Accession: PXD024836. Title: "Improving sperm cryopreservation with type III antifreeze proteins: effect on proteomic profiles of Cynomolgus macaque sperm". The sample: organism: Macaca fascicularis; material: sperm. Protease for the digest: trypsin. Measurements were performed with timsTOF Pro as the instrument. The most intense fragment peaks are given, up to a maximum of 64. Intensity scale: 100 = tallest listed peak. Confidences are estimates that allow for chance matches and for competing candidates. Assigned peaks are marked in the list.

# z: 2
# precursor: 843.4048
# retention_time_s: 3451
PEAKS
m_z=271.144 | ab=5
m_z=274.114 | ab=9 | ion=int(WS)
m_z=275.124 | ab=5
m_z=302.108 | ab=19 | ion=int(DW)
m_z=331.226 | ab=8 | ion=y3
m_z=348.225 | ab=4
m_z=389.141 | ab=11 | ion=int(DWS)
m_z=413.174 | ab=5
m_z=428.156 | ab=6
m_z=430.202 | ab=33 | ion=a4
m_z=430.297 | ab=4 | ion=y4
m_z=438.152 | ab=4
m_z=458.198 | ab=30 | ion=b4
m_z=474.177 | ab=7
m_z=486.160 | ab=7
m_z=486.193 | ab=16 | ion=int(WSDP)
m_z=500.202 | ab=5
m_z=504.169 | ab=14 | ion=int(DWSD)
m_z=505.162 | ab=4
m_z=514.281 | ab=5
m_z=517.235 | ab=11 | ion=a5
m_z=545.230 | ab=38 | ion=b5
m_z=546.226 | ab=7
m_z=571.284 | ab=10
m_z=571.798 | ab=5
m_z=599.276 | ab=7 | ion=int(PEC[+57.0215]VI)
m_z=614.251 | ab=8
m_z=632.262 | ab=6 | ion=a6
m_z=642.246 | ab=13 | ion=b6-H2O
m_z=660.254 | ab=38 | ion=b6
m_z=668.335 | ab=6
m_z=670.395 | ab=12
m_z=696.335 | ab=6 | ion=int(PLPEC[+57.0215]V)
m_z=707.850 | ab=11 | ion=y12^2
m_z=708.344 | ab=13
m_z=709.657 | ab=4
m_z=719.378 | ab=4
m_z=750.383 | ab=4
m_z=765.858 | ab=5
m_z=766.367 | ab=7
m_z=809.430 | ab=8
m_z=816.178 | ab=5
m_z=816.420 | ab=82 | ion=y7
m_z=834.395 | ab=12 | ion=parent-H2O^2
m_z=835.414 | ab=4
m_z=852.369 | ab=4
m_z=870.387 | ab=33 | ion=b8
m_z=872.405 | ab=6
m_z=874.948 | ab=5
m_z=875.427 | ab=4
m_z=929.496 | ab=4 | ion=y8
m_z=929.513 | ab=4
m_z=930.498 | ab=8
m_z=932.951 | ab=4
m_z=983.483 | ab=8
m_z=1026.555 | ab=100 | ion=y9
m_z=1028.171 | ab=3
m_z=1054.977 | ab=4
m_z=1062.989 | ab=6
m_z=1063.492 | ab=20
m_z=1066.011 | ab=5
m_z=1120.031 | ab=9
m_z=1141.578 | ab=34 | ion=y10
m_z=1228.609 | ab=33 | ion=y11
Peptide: GVDWSDPLPEC[+57.0215]VIAK
Certainty: high
PTMs: carbamidomethylation on C11 | Elemental formula: C75H116N18O24S | Theoretical neutral mass: 1684.8131 Da | Bonds covered: 8 of 14 | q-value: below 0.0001 | Order not fixed by the main ion series: G1-D3, P9-C11, I13-K15